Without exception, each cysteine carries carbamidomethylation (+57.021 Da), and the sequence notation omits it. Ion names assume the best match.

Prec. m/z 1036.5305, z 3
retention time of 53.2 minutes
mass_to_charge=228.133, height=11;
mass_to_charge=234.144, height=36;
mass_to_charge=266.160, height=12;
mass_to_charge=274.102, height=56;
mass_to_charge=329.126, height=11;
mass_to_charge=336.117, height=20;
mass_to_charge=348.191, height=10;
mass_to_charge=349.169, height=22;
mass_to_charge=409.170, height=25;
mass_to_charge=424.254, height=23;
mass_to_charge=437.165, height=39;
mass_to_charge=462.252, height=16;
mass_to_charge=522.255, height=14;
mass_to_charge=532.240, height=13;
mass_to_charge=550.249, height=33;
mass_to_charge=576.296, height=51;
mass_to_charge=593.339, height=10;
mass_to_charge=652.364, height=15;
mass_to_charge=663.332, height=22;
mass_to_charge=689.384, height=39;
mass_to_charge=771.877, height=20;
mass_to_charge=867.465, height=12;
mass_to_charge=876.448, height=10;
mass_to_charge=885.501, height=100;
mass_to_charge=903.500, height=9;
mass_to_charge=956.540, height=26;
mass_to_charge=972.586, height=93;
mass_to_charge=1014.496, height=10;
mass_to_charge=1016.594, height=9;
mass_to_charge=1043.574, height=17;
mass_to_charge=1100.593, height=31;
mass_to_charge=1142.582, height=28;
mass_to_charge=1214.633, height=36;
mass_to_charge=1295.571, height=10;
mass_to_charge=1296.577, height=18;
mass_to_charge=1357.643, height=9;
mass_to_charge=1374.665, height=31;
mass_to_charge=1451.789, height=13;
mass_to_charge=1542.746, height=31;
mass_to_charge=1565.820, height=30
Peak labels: 228.13 internal-LN, 234.14 y2, 266.16 internal-HK, 274.10 b3, 329.13 internal-PAC, 348.19 internal-AYL, 349.17 y3, 409.17 a4, 424.25 internal-PVLN, 437.17 b4, 462.25 y4, 522.26 a5, 532.24 b5-H2O, 550.25 b5, 576.30 y5, 652.36 internal-PVINLD, 663.33 b6, 689.38 y6, 771.88 y15++, 867.47 b16++, 876.45 y17-H2O++, 885.50 y8, 956.54 y9, 1014.50 b9, 1043.57 y10, 1100.59 y11, 1142.58 b10, 1214.63 y12, 1357.64 y13-NH3, 1374.67 y13, 1451.79 b13, 1542.75 y15, 1565.82 b14
Call: SDAYLLVDHKPVLNPACNGSAPVINLDSK (99%)
PTMs: only the fixed ones | Chemical formula: C136H219N37O44S | Mass error: -2.0 ppm | Intensity explained: 83% | Cleavages seen: 19 of 28

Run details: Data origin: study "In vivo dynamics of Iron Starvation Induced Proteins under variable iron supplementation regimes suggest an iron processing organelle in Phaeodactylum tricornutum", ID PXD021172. Species of origin: Phaeodactylum tricornutum. Experimental condition: material: cells. Digested with trypsin. Spectra from Q Exactive Plus.